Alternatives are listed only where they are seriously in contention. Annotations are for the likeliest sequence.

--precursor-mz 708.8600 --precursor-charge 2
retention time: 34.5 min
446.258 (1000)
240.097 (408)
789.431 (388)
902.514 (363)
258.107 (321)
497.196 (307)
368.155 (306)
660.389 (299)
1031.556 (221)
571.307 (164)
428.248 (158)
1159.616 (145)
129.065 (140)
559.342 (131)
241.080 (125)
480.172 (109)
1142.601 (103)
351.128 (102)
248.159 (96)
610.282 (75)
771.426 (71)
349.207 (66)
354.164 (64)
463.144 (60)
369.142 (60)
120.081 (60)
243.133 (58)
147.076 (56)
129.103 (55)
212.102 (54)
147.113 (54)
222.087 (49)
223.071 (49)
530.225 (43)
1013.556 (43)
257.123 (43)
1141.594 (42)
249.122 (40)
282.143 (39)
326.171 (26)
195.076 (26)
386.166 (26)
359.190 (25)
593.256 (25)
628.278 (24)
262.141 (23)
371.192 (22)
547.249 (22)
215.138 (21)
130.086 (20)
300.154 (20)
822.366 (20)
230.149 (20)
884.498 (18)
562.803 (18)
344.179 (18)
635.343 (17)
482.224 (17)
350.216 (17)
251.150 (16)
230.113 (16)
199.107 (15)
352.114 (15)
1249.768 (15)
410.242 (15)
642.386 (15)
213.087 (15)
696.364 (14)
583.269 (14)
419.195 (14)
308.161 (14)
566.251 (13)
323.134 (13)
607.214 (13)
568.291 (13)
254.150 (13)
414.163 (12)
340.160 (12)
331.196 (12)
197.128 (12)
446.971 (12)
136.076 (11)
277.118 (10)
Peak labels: [(129.103, "y1-H2O"), (130.086, "y1-NH3"), (147.113, "y1"), (197.128, "TL-H2O internal"), (199.107, "PT internal"), (215.138, "TL internal"), (230.113, "a2"), (230.149, "y2-H2O"), (240.097, "b2-H2O"), (241.080, "b2-NH3"), (243.133, "EL internal"), (248.159, "y2"), (257.123, "QQ internal"), (258.107, "b2"), (282.143, "PTT-H2O internal"), (300.154, "PTT internal"), (326.171, "LET-H2O internal"), (331.196, "y3-H2O"), (344.179, "LET internal"), (349.207, "y3"), (368.155, "b3-H2O"), (369.142, "b3-NH3"), (371.192, "QEL internal"), (386.166, "b3"), (428.248, "y4-H2O"), (446.258, "y4"), (497.196, "b4-H2O"), (559.342, "y5"), (571.307, "y10-H2O++"), (610.282, "b5-H2O"), (660.389, "y6"), (771.426, "y7-H2O"), (789.431, "y7"), (884.498, "y8-H2O"), (902.514, "y8"), (1031.556, "y9"), (1159.616, "y10")]
Peptide matches: {"EQQELETLPTTK": "firm"}
Modified residues: none | Elemental formula: C60H101N15O24 | Calculated mass: 1415.7144 Da | Precursor mass error: -6.3 ppm | Bonds covered: 10 of 11 | Protein match: Beta-crystallin A3 (CRYBA1, P05813) | Residues: 6-17 | Taxon: Homo sapiens | Observed mass: 1415.705 Da | Order not fixed by the main ion series: E1-Q2

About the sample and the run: The sample derives from Homo sapiens. Fragmented using HCD.